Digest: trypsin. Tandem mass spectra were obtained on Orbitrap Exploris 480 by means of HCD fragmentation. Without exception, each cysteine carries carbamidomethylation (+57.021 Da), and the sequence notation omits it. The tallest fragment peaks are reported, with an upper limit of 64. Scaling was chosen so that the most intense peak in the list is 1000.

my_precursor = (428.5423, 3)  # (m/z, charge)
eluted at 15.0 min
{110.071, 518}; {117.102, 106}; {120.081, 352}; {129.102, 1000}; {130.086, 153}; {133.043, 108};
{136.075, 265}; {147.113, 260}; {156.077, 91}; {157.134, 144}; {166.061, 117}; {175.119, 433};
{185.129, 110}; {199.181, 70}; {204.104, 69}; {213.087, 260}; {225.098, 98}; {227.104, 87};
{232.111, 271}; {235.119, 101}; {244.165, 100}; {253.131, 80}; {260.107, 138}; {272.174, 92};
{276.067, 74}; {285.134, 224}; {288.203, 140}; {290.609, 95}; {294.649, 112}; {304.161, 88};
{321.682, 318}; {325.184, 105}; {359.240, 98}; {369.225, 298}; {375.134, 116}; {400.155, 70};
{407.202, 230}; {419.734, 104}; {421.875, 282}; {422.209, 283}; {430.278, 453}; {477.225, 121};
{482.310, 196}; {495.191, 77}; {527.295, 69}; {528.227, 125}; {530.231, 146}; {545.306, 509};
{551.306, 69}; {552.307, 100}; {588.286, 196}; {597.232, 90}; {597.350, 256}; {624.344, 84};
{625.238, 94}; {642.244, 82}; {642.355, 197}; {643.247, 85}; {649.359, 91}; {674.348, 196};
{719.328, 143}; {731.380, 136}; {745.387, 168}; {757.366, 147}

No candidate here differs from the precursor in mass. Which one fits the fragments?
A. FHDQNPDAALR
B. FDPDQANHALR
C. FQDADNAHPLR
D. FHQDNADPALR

Which one? A, FHDQNPDAALR. Looking at matched b and y ions, we get 9 for A, 3 for B, 2 for C and 7 for D.

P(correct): 99%
Explained peaks:
| m/z | ion |
|---|---|
| 110.071 | immonium H |
| 545.306 | y5+ |
| 430.278 | y4+ |
| 175.119 | y1+ |
| 120.081 | immonium F |
| 321.682 | y6++ |
| 285.134 | b2+ |
| 642.355 | y6+ |
| 288.203 | y2+ |
| 528.227 | b4+ |
| 359.240 | y3+ |
| 625.238 | b5-NH3+ |
| 624.344 | y6-H2O+ |
| 527.295 | y5-H2O+ |